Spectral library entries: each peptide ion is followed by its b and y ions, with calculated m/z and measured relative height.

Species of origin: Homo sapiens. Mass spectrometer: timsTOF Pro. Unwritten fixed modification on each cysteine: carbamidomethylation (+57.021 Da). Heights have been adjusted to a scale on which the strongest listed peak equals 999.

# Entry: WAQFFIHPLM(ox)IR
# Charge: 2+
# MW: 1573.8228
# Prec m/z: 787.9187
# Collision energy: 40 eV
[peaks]
- 258.124:210 (b2)
- 288.203:121 (y2)
- 386.182:281 (b3)
- 533.251:136 (b4)
- 548.323:204 (y4)
- 645.375:665 (y5)
- 680.319:220 (b5)
- 782.434:999 (y6)
- 793.403:229 (b6)
- 895.518:315 (y7)
- 930.462:133 (b7)
- 1027.515:34 (b8)
- 1042.587:250 (y8)
- 1140.599:121 (b9)
- 1189.655:139 (y9)
- 1287.634:173 (b10)
- 1317.714:31 (y10)
- 1388.751:34 (y11)
END

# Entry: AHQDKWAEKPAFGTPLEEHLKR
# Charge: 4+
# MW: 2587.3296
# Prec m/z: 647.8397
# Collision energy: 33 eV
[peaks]
- 209.103:496 (b2)
- 303.214:429 (y2)
- 416.298:607 (y3)
- 452.189:61 (b4)
- 511.293:999 (y8²⁺)
- 547.773:282 (b9²⁺)
- 553.357:264 (y4)
- 561.817:552 (y9²⁺)
- 590.328:435 (y10²⁺)
- 663.862:264 (y11²⁺)
- 682.399:355 (y5)
- 699.380:264 (y12²⁺)
- 747.907:552 (y13²⁺)
- 766.363:386 (b6)
- 811.442:355 (y6)
- 837.400:221 (b7)
- 924.526:196 (y7)
- 966.443:411 (b8)
- 1021.579:264 (y8)
- 1087.027:264 (b19²⁺)
END

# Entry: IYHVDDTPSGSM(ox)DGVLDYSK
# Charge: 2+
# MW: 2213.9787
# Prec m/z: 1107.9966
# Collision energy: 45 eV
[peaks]
- 397.208:999 (y3)
- 414.214:765 (b3)
- 512.235:481 (y4)
- 513.282:308 (b4)
- 625.319:506 (y5)
- 743.336:271 (b6)
- 844.384:308 (b7)
- 1028.468:358 (b9)
- 1085.490:136 (b10)
- 1371.610:395 (y13)
END

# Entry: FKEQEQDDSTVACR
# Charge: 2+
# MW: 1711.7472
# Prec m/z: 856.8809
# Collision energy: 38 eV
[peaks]
- 276.171:733 (b2)
- 335.150:316 (y2)
- 405.213:999 (b3)
- 406.187:333 (y3)
- 505.255:583 (y4)
- 533.272:350 (b4)
- 606.303:383 (y5)
- 662.314:333 (b5)
- 693.335:866 (y6)
- 790.373:458 (b6)
- 808.362:958 (y7)
- 923.389:142 (y8)
- 1051.447:333 (y9)
- 1180.490:191 (y10)
- 1307.575:425 (b11)
- 1308.548:325 (y11)
- 1437.591:92 (y12)
END

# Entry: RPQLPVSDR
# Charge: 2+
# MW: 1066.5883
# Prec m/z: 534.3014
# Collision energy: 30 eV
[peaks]
- 290.146:494 (y2)
- 377.178:452 (y3)
- 382.220:368 (b3)
- 476.246:820 (y4)
- 495.304:999 (b4)
- 573.299:505 (y5)
- 592.357:704 (b5)
- 686.383:715 (y6)
- 691.425:925 (b6)
- 778.457:957 (b7)
- 814.442:494 (y7)
- 893.484:820 (b8)
- 911.495:725 (y8)
END

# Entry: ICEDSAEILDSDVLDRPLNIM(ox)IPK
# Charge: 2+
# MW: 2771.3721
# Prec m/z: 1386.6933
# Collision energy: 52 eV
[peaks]
- 605.224:999 (b5)
- 617.369:763 (y5)
- 676.261:958 (b6)
- 805.303:139 (b7)
- 918.387:597 (b8)
- 941.549:389 (y8)
- 1031.471:416 (b9)
- 1146.498:347 (b10)
- 1325.761:638 (y11)
- 1348.557:569 (b12)
- 1424.829:153 (y12)
END